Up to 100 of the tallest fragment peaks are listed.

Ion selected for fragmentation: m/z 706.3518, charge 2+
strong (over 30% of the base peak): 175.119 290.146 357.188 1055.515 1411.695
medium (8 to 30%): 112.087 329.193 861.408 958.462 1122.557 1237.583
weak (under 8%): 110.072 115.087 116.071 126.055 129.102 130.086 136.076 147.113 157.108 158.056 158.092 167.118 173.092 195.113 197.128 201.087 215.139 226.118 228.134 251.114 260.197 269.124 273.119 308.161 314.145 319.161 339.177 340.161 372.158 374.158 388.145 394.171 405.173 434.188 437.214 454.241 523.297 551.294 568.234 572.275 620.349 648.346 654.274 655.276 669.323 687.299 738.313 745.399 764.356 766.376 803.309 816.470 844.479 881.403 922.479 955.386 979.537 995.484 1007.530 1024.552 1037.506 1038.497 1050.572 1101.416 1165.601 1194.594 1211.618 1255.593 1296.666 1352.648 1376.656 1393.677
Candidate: AERPPPPVYDDR
Estimated confidence: firm
Modifications: none
Chemical formula: C62H94N18O20
Monoisotopic mass: 1410.6892 Da
Precursor mass error: -0.1 ppm
Share of listed intensity explained: 81%
Bonds covered: 10 of 11
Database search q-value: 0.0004
Protein: RNA-binding protein 4.1 isoform X1 (LOC118275408, A0A2H1V535)
Taxon: Spodoptera frugiperda
Residues whose order the peaks leave open: A1-E2
Explained peaks: 112.087 imm(R-NH3), 136.076 imm(Y), 157.108 y1-H2O+, 158.092 y1-NH3+, 167.118 int(PP-CO), 173.092 a2+, 175.119 y1+, 195.113 int(PP), 197.128 int(PV), 201.087 b2+, 273.119 y2-NH3+, 290.146 y2+, 329.193 a3+, 339.177 b3-H2O+, 340.161 b3-NH3+, 357.188 b3+, 388.145 y3-NH3+, 405.173 y3+, 437.214 b4-NH3+, 454.241 b4+, 523.297 a5+, 551.294 b5+, 568.234 y4+, 620.349 a6+, 648.346 b6+, 669.323 int(PPPVYD), 687.299 int(PPVYDD), 745.399 b7+, 764.356 y6+, 861.408 y7+, 958.462 y8+, 979.537 a9+, 1007.530 b9+, 1037.506 y9-H2O+, 1038.497 y9-NH3+, 1055.515 y9+, 1122.557 b10+, 1194.594 y10-NH3+, 1211.618 y10+, 1237.583 b11+, 1411.695 precursor+

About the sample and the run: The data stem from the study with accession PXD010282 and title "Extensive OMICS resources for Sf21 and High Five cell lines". Species in the dataset: Spodoptera frugiperda and Trichoplusia ni. Experimental condition: strain: Sf21; material: cells; extract: tryptic peptides, high pH reversed-phase prefractionated; method: MaxQuant Andromeda peak list, HCD FTMS. Enzymatic digestion was performed using trypsin. Multiply charged fragments may be listed at their singly charged m/z, since the data were charge-deconvoluted.